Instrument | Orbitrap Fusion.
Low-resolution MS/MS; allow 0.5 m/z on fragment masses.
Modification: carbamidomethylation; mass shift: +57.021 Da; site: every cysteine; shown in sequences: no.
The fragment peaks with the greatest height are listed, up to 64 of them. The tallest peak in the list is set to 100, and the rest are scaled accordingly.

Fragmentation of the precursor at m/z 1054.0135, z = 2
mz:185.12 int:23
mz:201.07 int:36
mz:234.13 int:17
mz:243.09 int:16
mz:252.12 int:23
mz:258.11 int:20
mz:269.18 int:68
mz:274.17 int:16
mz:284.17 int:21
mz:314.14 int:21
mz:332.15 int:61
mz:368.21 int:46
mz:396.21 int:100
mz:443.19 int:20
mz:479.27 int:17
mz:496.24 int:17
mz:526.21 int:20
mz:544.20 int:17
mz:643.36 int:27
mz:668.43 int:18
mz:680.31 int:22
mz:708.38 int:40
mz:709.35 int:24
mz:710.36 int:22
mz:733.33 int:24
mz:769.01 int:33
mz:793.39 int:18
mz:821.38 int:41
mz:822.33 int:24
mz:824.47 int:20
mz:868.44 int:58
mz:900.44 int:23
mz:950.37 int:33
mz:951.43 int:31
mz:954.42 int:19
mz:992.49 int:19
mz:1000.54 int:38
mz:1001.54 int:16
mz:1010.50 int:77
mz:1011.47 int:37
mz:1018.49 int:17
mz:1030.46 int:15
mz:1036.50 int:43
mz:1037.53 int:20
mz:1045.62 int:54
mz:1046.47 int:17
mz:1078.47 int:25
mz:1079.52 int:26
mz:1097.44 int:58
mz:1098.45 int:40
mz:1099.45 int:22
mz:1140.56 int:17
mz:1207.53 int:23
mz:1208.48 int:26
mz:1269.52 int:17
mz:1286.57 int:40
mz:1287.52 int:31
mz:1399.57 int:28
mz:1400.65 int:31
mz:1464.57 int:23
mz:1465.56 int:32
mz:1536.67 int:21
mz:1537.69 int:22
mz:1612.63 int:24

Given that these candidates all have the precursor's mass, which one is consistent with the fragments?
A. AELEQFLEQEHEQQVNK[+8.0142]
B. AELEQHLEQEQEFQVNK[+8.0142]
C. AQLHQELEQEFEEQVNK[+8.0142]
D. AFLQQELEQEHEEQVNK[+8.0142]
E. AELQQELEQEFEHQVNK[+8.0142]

Select B (AELEQHLEQEQEFQVNK[+8.0142]). Series b and y, matched ions: 10 for A, 22 for B, 8 for C, 6 for D and 9 for E.

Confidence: almost certain
Interpreted peaks: b2 (201.07); y2-NH3 (252.12); y2 (269.18); b3 (314.14); y3 (368.21); b4 (443.19); y4-NH3 (479.27); y4 (496.24); y5 (643.36); b11²⁺ (668.43); a6 (680.31); b6 (708.38); b6 M+1 (709.35); y12²⁺ (769.01); a7 (793.39); b7 (821.38); b7 M+1 (822.33); y7 (900.44); b8 (950.37); y15²⁺ (954.42); y16²⁺ (1018.49); b9 (1078.47); y9-NH3 (1140.56); b10 (1207.53); y10-NH3 (1269.52); y10 (1286.57); y10 M+1 (1287.52); y11 (1399.57); b12 (1464.57); y12 (1536.67); y12 M+1 (1537.69)